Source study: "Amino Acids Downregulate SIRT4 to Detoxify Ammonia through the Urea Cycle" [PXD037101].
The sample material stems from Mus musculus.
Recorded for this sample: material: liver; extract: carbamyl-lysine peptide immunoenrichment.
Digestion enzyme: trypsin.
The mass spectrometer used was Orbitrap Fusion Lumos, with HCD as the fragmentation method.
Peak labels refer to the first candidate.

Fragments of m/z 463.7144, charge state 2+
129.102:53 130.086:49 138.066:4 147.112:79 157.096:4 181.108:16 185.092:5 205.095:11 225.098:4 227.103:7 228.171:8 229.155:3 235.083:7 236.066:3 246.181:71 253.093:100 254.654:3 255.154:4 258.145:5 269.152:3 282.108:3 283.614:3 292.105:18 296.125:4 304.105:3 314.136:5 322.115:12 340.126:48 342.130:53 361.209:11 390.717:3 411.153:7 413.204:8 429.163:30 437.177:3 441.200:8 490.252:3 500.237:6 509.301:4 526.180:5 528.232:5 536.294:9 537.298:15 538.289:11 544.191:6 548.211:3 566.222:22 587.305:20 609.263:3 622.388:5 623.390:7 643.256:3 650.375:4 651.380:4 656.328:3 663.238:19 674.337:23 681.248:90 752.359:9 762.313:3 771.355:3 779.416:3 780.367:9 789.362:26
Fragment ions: y(1)-18 129.102; y(1)-17 130.086; y(1) 147.112; SP-28 internal 157.096; SP internal 185.092; a(2) 225.098; PE internal 227.103; y(2)-18 228.171; y(2)-17 229.155; b(2)-18 235.083; y(2) 246.181; b(2) 253.093; b(5)^2 283.614; SPE-18 internal 296.125; SPE internal 314.136; b(3)-18 322.115; b(3) 340.126; PED internal 342.130; y(3) 361.209; DSPE internal 429.163; b(4) 437.177; PEDV internal 441.200; y(4) 490.252; b(5)-18 548.211; b(5) 566.222; y(5) 587.305; y(6)-18 656.328; b(6)-18 663.238; y(6) 674.337; b(6) 681.248; b(7)-18 762.313; y(7)-18 771.355; y(7) 789.362
Likeliest peptide: HDSPEDVK
Match probability: 0.99
Next best: none found
Calculated mass: 925.4141 Da; Mass error: +0.1 ppm; Share of listed intensity explained: 80%; Cleavages seen: 7 of 7; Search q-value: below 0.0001; Organism: Mus musculus; Order not shown by the fragments: none